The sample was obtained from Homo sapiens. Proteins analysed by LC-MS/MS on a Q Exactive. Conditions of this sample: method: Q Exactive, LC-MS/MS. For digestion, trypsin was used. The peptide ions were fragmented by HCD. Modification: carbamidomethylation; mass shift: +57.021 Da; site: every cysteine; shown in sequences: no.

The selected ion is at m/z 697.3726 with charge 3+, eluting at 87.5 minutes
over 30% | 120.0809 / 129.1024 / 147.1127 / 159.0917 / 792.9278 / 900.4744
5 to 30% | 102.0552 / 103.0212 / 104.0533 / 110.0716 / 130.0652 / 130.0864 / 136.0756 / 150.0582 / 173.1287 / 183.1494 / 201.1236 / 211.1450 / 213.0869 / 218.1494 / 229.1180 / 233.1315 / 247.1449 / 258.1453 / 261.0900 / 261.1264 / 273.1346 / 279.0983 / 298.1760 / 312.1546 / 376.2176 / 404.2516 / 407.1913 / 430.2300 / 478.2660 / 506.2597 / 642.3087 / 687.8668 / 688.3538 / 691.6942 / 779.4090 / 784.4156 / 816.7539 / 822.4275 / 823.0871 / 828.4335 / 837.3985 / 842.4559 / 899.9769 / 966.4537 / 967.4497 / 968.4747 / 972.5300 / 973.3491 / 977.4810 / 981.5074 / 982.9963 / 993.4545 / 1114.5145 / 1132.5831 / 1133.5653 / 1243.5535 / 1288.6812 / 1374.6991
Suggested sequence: KYDVPLSWEQARLQTQK
Confidence in the match: 90%
Next best: none found
PTMs: none
Precursor error: +0.2 ppm
Share of listed intensity explained: 54%
Bonds covered: 7 of 16
From protein: Germinal-center associated nuclear protein (MCM3AP, O60318)
Neutral mass: 2089.096 Da
Order taken from the database: P5-L6, S7-Q14, T15-Q16
Identified fragments: 792.93 y13++; 129.10 y1-H2O; 900.47 y15++ isotope; 159.09 Imm-W; 147.11 y1; 136.08 Imm-Y; 981.51 y16++; 899.98 y15++; 130.09 y1-NH3; 102.06 Imm-E; 784.42 y13-NH3++; 506.26 b4; 691.69 prec-NH3+++; 478.27 y8-NH3++; 842.46 y14++; 376.22 y3; 258.15 y2-NH3; 1374.70 y11; 407.19 b3; 298.18 internal PLS; 312.15 internal DVP; 687.87 y11++